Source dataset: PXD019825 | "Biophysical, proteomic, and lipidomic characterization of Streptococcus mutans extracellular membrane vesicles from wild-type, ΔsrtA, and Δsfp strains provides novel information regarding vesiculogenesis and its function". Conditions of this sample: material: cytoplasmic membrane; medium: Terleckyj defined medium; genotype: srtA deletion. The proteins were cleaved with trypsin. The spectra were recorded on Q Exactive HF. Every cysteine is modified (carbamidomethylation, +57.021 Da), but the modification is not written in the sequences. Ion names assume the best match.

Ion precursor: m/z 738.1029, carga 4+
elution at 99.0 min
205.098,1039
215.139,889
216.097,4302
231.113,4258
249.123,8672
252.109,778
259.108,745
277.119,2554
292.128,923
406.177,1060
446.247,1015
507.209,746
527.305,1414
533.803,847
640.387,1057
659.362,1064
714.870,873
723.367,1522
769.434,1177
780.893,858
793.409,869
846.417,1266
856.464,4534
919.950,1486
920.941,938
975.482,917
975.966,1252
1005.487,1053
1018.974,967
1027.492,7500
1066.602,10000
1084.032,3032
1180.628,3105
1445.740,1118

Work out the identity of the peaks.
205.098 internal FG
216.097 internal SQ
249.123 a2
252.109 internal HN
259.108 b2-H2O
277.119 b2
292.128 internal FGS
406.177 b3-H2O
527.305 y4
533.803 y9++
640.387 y5
659.362 y11++
714.870 y12-NH3++
769.434 y6
780.893 y13++
846.417 y14++
856.464 y7
919.950 y15++
975.482 y16-NH3++
1018.974 y17-NH3++
1027.492 y17++
1066.602 y9
1084.032 y18++
1180.628 y10
1445.740 y12

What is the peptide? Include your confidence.
EFFGSSQLSQFMDQHNPLSELSHKR (almost certain, 99%)

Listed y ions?
y4, y5, y6, y7, y9, y10, y11, y12, y13, y14, y15, y17 and y18.

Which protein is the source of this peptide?
DNA-directed RNA polymerase subunit beta (rpoB, Q8DS46), residues 464 to 488.

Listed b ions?
b2.